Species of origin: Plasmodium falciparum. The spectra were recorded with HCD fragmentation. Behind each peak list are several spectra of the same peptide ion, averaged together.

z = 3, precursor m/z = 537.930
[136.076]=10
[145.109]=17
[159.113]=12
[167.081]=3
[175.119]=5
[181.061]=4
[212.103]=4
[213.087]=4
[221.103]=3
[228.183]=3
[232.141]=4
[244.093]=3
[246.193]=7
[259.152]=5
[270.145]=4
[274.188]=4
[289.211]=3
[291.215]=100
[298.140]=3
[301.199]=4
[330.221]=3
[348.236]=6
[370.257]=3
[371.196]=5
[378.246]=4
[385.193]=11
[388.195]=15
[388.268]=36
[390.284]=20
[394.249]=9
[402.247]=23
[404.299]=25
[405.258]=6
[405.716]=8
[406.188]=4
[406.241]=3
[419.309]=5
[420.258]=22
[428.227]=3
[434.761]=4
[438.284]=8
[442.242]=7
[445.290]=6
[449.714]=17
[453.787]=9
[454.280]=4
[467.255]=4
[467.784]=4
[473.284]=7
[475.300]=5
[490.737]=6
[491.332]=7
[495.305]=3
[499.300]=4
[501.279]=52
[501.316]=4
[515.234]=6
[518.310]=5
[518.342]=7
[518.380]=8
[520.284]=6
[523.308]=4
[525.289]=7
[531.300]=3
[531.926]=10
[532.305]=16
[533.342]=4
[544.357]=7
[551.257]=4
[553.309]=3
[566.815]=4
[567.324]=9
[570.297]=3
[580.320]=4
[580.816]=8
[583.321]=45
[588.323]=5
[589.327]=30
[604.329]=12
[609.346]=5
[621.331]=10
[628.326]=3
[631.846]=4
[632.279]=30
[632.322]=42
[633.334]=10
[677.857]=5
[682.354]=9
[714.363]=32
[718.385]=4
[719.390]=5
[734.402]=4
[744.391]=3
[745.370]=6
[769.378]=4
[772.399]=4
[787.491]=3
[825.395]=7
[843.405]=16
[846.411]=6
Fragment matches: y1 291.22, y2 420.26, y3 583.32, y4 714.36, y5 843.41, y6++ 490.74, b1 259.15, b2 388.20, b3 501.28, b4 632.32, b5 769.38, b5++ 385.19, b6++ 449.71, b7++ 515.23, y1-NH3 274.19, y2-H2O 402.25, y5-H2O 825.40, a3 473.28, a4 604.33, p-H2O+++ 531.93, Imm-Y 136.08, whole tag 145.11, b4 13C 633.33
Ranking:
1. (itraq4)-NELMHEMYEK(itraq4), very high
Theoretical neutral mass: 1610.7676 Da
Explained intensity: 48%
Bonds covered: 9 of 9